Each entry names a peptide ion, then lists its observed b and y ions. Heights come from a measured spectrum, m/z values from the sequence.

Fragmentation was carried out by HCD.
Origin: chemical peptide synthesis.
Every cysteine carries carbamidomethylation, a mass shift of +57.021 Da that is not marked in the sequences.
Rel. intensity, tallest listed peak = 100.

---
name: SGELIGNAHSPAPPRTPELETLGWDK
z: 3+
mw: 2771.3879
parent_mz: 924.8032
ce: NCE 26
peakList:
  145.061: 7  # b2
  147.113: 17  # y1
  262.140: 14  # y2
  274.103: 49  # b3
  387.187: 61  # b4
  448.219: 5  # y3
  500.271: 23  # b5
  505.241: 13  # y4
  719.372: 6  # y6
  742.373: 12  # b8
  771.402: 6  # y13++
  793.408: 6  # b16++
  819.928: 30  # y14++
  879.432: 13  # b9
  903.973: 44  # y16++
  906.455: 5  # b18++
  947.489: 35  # y17++
  966.464: 17  # b10
  1016.018: 34  # y18++
  1027.519: 7  # b20++
  1051.537: 18  # y19++
  1078.043: 6  # b21++
  1108.558: 20  # y20++
  1134.554: 16  # b12
  1137.069: 100  # y21++
  1163.095: 13  # b23++
  1193.611: 36  # y22++
  1313.648: 8  # b25++
  1314.674: 9  # y24++

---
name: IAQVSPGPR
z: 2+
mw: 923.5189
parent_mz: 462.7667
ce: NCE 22
peakList:
  175.119: 1  # y1
  185.128: 47  # b2
  213.627: 11  # y4++
  257.143: 6  # y5++
  272.172: 2  # y2
  313.187: 68  # b3
  329.193: 4  # y3
  370.706: 95  # y7++
  406.225: 27  # y8++
  412.255: 22  # b4
  426.246: 59  # y4
  499.287: 12  # b5
  513.278: 100  # y5
  596.340: 1  # b6
  612.346: 90  # y6
  653.362: 1  # b7
  740.405: 62  # y7
  811.442: 29  # y8

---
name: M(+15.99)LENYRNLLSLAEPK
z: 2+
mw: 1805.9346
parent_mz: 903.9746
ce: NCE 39
peakList:
  147.113: 31  # y1
  244.166: 100  # y2
  261.127: 7  # b2
  373.208: 1  # y3
  390.169: 3  # b3
  444.245: 3  # y4
  469.213: 8  # b7++
  525.755: 8  # b8++
  582.298: 1  # b9++
  625.814: 2  # b10++
  644.361: 2  # y6
  757.445: 2  # y7
  823.377: 1  # b6
  830.457: 1  # y14++
  937.420: 5  # b7
  1050.504: 4  # b8
  1163.588: 2  # b9
  1250.620: 4  # b10
  1434.741: 1  # b12
  1546.822: 1  # y13
  1563.784: 3  # b13